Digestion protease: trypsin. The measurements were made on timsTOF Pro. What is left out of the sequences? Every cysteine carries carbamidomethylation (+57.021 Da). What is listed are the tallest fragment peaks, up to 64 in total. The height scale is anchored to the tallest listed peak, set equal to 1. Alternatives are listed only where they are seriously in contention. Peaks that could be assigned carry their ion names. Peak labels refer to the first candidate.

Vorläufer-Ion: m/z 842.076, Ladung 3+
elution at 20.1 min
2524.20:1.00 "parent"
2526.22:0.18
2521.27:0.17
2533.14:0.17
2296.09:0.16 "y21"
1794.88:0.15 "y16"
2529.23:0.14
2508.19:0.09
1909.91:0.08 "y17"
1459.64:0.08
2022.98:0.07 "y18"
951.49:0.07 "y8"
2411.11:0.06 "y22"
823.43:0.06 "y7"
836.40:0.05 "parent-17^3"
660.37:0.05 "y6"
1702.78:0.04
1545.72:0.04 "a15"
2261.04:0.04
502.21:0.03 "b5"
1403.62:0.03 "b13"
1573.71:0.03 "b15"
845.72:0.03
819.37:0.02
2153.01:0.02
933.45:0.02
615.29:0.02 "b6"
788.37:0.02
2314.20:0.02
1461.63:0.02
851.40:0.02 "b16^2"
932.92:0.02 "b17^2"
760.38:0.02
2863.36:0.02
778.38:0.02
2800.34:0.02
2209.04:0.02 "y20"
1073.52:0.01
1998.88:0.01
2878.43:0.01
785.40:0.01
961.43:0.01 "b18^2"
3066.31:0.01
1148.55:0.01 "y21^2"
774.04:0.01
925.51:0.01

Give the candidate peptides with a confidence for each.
{"IDSGELDPERM(ox)GSGIQYGDISLR": "99%"}

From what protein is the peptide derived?
Ras-related protein Rab-4B (Rab4b, Q91ZR1), residues 173 to 195.

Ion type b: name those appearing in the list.
b5, b6, b13, b15, b16, b17 and b18.

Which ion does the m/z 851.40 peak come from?
Assignment for m/z 851.40: b16^2, i.e. the first 16 residues (IDSGELDPERMGSGIQ), charge 2+.